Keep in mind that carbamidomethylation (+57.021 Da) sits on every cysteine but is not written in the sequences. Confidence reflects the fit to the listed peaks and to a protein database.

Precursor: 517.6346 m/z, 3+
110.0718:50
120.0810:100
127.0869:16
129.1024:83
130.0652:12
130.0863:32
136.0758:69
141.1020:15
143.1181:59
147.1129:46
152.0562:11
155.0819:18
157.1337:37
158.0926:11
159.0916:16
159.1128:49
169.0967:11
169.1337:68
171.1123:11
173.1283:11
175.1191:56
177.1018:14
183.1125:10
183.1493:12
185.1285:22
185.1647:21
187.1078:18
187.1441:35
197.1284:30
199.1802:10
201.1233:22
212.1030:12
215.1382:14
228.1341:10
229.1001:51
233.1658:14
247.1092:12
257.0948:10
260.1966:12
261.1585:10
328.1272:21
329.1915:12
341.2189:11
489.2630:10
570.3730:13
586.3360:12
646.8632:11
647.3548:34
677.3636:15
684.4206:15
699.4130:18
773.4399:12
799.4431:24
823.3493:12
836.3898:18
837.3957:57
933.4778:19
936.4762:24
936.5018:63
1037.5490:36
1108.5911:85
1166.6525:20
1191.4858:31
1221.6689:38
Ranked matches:
- LGTIGPEALLEKPGR | 0.80
- another sequence or form | 0.20
Observed mass: 1549.882 Da
Peak labels:
143.1181: a(2)
158.0926: y(1)-NH3
171.1123: b(2)
175.1191: y(1)
329.1915: y(3)
586.3360: y(5)
699.4130: y(6)
1166.6525: y(11)

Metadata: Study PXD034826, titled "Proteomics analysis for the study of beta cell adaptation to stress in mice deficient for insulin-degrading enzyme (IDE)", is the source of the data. The sample analysed here came from Mus musculus. Conditions of this sample: strain: NOD; material: pancreatic islets. Proteolysis: trypsin. Mass spectrometer used: timsTOF. The software merged each recognised isotope cluster into one peak at charge 1.